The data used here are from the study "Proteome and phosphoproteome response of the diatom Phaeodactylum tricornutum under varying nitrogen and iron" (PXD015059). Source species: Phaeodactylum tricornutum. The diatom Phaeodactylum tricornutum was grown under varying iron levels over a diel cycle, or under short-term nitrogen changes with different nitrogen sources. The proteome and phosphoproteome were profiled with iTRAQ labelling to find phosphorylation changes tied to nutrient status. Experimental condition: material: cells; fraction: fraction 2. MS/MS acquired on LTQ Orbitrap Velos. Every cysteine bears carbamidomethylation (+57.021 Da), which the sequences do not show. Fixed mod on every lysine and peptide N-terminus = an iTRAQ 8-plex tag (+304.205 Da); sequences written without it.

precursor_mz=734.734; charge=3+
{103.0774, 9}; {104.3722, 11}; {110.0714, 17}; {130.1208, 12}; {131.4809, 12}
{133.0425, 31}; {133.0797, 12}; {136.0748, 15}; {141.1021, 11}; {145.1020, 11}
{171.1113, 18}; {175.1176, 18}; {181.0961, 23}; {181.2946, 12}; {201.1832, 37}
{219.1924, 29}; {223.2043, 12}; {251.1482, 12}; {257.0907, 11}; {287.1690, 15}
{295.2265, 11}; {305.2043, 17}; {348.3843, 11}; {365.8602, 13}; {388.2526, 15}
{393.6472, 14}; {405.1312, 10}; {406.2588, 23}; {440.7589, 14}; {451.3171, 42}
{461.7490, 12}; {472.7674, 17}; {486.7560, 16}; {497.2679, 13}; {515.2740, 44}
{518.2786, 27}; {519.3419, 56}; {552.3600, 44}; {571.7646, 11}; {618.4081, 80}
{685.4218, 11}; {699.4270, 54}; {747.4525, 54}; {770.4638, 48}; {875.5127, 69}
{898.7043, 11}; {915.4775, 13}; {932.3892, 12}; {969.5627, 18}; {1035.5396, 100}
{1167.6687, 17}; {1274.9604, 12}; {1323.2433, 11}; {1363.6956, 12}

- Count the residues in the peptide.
  It has 14 residues.

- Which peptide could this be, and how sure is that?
  1. TLVEQCPTAQAFTK | 99%

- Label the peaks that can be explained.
  133.0425: imm C(cam), 406.2588: b1, 440.7589: y5-H2O++, 451.3171: y1, 519.3419: b2, 552.3600: y2, 618.4081: b3, 699.4270: y3, 747.4525: b4, 770.4638: y4, 875.5127: b5, 969.5627: y6, 1035.5396: b6, 1167.6687: y8

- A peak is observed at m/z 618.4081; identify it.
  The annotation at m/z 618.4081 is b3, which stands for the first 3 residues (TLV), charge 1+.

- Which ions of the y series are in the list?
  y1, y2, y3, y4, y6 and y8.